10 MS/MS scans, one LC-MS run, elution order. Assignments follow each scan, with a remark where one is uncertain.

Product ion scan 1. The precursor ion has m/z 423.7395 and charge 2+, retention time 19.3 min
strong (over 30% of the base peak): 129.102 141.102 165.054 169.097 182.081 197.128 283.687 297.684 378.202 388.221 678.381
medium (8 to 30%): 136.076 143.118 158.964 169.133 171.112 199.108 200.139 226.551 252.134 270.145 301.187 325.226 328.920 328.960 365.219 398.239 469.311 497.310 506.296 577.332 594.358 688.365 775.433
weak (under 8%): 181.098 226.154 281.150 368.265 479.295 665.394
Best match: APTAKPVY - confident
Precursor mass error: -0.3 ppm; Cleavages seen: 7 of 7; From protein: alpha-1,2-Mannosidase (FOMPIDRAFT_59833, S8E667)
Peaks accounted for:
* 136.076 = Y immonium
* 141.102 = a2
* 169.097 = b2
* 169.133 = int. PV-28
* 171.112 = int. PT-28
* 181.098 = int. PT-18
* 182.081 = y1
* 197.128 = int. PV
* 199.108 = int. PT
* 200.139 = int. AK
* 226.154 = int. KP
* 252.134 = b3-18
* 270.145 = b3
* 281.150 = y2
* 301.187 = int. TAK
* 378.202 = y3
* 388.221 = y7^2
* 398.239 = int. PTAK
* 506.296 = y4
* 577.332 = y5
* 594.358 = int. PTAKPV
* 665.394 = b7
* 678.381 = y6
* 775.433 = y7

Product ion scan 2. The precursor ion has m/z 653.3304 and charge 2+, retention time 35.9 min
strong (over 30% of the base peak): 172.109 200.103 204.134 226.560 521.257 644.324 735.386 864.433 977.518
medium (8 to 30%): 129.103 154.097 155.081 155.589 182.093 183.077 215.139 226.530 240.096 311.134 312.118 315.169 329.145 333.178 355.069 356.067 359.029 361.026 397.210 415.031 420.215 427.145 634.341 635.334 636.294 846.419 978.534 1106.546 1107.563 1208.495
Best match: QAEIE(+14.02)SLTSEGK - doubtful
Peaks accounted for:
* 129.103 = y1-18
* 172.109 = a2
* 182.093 = b2-18
* 183.077 = b2-17
* 200.103 = b2
* 204.134 = y2
* 215.139 = int. LT
* 311.134 = b3-18
* 312.118 = b3-17
* 315.169 = y3-18
* 329.145 = b3
* 333.178 = y3
* 420.215 = y4
* 521.257 = y5
* 634.341 = y6
* 644.324 = prec-18^2
* 846.419 = y8-18
* 864.433 = y8
* 977.518 = y9
* 1106.546 = y10

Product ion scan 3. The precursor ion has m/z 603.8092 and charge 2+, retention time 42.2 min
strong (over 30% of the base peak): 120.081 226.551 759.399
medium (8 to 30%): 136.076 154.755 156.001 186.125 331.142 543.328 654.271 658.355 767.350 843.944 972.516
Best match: FSNVTN(+0.98)GITPR - fairly confident
Precursor mass error: -0.2 ppm; Cleavages seen: 4 of 10
Peaks accounted for:
* 120.081 = F immonium
* 331.142 = b3-18
* 543.328 = y5
* 658.355 = y6
* 759.399 = y7
* 972.516 = y9

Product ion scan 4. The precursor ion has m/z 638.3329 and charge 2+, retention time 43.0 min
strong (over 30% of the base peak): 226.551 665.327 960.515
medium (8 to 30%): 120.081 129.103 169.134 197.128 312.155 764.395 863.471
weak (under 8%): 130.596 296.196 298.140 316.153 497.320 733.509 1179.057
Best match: ISDPVVPYRET - fairly confident
Precursor mass error: +0.5 ppm; Cleavages seen: 4 of 10; From protein: Elongation factor 2 (FOMPIDRAFT_1023239, S8E972)
Peaks accounted for:
* 169.134 = int. PV-28
* 197.128 = int. PV
* 296.196 = int. PVV
* 298.140 = b3-18
* 312.155 = int. DPV
* 316.153 = b3
* 665.327 = y5
* 764.395 = y6
* 863.471 = y7
* 960.515 = y8

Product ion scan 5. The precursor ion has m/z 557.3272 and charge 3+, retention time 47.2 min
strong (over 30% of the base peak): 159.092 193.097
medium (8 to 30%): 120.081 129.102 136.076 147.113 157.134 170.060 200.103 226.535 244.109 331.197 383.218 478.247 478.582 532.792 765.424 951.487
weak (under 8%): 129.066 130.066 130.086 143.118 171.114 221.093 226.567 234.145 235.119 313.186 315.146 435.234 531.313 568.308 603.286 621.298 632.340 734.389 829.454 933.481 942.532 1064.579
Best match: VAALQANPLNSAIASVK as its M+3 isotope - tentative
Peaks accounted for:
* 129.102 = y1-18
* 130.086 = y1-17
* 143.118 = a2
* 147.113 = y1
* 171.114 = b2
* 765.424 = b8

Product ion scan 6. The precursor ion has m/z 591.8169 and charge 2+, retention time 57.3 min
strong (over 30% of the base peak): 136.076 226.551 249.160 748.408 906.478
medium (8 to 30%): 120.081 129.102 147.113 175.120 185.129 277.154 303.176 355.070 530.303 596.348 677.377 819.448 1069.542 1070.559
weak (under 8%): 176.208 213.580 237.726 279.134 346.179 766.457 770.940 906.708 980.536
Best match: LYSAAFNLGAR - confident
Precursor mass error: -0.1 ppm; Cleavages seen: 8 of 10
Peaks accounted for:
* 120.081 = F immonium
* 136.076 = Y immonium
* 175.120 = y1
* 249.160 = a2
* 277.154 = b2
* 303.176 = y3
* 346.179 = b3-18
* 530.303 = y5
* 677.377 = y6
* 748.408 = y7
* 819.448 = y8
* 906.478 = y9
* 1069.542 = y10

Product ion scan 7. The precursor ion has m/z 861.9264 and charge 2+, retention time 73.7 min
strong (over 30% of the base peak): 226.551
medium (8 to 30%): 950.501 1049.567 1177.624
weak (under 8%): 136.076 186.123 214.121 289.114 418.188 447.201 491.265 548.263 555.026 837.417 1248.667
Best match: SSNWAGAVLSTSAGTWK - fairly confident
Precursor mass error: +0.6 ppm; Cleavages seen: 7 of 16; From protein: Aspergillopepsin (FOMPIDRAFT_1022551, S8FPQ4)
Peaks accounted for:
* 289.114 = b3
* 491.265 = y4
* 837.417 = y8
* 950.501 = y9
* 1049.567 = y10
* 1177.624 = y12
* 1248.667 = y13

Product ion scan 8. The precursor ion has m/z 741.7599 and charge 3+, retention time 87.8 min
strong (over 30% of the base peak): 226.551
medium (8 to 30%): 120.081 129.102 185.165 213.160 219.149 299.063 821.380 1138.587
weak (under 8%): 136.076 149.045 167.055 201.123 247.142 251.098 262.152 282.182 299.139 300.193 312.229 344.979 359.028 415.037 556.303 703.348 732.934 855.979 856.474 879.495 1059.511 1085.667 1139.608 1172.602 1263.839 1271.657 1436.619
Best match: VLSIVPLSFKPQPWSAPLSR as its M+1 isotope - leaning
Peaks accounted for:
* 120.081 = F immonium
* 185.165 = a2
* 213.160 = b2
* 262.152 = y2
* 282.182 = b3-18
* 300.193 = b3
* 855.979 = y15^2
* 856.474 = y15^2+i

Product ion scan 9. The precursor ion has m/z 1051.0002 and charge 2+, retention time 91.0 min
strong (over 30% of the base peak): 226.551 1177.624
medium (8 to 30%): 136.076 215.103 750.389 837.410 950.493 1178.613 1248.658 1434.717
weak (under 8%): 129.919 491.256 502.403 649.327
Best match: FTGC(+57.02)SLGEAIKC(+57.02)ATFNPAR as its M+1 isotope - tentative
Peaks accounted for:
* 1177.624 = y10
* 1248.658 = y11
* 1434.717 = y13

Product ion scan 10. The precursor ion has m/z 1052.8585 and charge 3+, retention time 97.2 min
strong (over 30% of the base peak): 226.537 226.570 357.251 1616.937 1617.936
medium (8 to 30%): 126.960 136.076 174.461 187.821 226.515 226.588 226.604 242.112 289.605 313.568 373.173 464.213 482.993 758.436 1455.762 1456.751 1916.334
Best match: VGDTVPSGTFQYIAYTPELESAAAC(+57.02)GIPIK as its M+1 isotope - tentative
Peaks accounted for:
* 136.076 = Y immonium
* 242.112 = int. PSG
* 357.251 = y3
* 373.173 = b4
* 758.436 = y7
* 1455.762 = y14

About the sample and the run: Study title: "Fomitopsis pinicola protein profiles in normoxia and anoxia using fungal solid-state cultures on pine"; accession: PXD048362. The analysed material came from Fomitopsis pinicola. Proteins were subjected to digestion with trypsin. Analysis was carried out on Orbitrap Exploris 480.